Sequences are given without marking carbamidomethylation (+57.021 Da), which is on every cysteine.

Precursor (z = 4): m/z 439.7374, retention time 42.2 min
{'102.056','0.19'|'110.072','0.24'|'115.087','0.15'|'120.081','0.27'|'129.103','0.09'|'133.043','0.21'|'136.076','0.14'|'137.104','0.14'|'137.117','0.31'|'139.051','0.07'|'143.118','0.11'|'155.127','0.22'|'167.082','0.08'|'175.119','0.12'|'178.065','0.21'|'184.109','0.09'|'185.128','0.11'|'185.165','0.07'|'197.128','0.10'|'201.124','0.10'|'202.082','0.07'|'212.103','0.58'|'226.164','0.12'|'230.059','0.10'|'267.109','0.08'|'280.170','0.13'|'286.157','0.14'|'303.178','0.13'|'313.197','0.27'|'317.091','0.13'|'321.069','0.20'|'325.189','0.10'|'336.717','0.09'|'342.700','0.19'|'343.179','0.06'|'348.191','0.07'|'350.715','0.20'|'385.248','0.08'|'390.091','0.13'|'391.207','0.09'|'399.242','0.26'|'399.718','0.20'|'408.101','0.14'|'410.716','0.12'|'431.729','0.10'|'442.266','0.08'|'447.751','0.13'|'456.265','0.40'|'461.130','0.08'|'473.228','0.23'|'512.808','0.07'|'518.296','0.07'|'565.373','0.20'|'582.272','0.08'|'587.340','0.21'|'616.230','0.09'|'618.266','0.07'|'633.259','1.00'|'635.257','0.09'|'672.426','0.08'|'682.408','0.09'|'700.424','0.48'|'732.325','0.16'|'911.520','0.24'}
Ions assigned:
ion	m/z
y1	155.127
y2	226.164
y3	313.197
y4	473.228
y5	633.259
y6	732.325
b5	587.340
b6	700.424
b6^2	350.715
b7^2	399.242
b8	911.520
b8^2	456.265
b9^2	512.808
y1-H2O	137.117
y5-NH3	616.230
b6-H2O	682.408
b8-NH3^2	447.751
a6	672.426
internal PN-CO	184.109
internal PN	212.103
internal HE	267.109
internal CC	321.069
internal LPN	325.189
internal CCS-H2O	390.091
internal CCS	408.101
imm(E)	102.056
imm(H)	110.072
imm(C(cam))	133.043
Interpretation: K[Label:13C(6)15N(2)]AHEILPNLVCCSAK[Label:13C(6)15N(2)]
Reliability: 99%
Modifications: a heavy SILAC label on K1 and a heavy SILAC label on K15
Molecular formula: C62[13C]12H126N18[15N]4O22S2
Theoretical neutral mass: 1754.9142 Da
Mass error: +3.6 ppm
Backbone bonds with an ion: 10 of 14
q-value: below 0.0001
From protein: T-complex protein 1 subunit theta (CCT8, P50990)
Residues: 138-152
Precursor neutral mass: 1754.920 Da

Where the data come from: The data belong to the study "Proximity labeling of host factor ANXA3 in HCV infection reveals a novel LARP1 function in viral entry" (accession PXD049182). Recorded for this sample: organism: Homo sapiens; hepatitis C virus; strain: Huh7.5; material: cell lysate streptavidin pull-down; extract: biotinylated proteins, streptavidin enrichment, in-gel trypsin digest. Peptides were produced with trypsin as the protease. Instrument used: Q Exactive. Fragmentation used: HCD.